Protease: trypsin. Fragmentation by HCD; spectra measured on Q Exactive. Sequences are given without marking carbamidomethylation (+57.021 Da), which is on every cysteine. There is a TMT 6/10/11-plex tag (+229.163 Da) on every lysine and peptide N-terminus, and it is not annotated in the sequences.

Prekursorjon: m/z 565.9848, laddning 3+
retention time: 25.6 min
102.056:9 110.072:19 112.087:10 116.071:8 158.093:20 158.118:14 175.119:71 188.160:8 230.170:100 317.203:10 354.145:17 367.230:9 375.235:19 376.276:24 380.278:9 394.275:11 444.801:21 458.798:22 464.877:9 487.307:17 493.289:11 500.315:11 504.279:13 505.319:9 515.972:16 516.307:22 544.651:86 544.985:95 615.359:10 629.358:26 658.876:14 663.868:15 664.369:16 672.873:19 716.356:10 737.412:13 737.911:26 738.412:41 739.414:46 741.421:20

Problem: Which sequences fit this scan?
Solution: SLKEM(ox)EESIR (confidence 0.99)

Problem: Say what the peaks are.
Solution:
175.12: y1
375.24: y3
504.28: y4
317.20: b1
394.28: b3++
458.80: b4++
158.09: y1-NH3
716.36: y6-CH4SO
544.65: precursor-CH4SO+++
102.06: imm. E
112.09: imm. R-NH3
230.17: whole tag
544.99: precursor-CH4SO+++ 13C

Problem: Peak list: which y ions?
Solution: y1, y3 and y4.

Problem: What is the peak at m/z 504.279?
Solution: It is y4 at m/z 504.279: the last 4 residues (ESIR), charge 1+.

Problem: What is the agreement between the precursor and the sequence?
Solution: Using the theoretical m/z of 565.9832, one obtains an error of +2.8 ppm.

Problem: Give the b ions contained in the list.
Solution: b1, b3 and b4.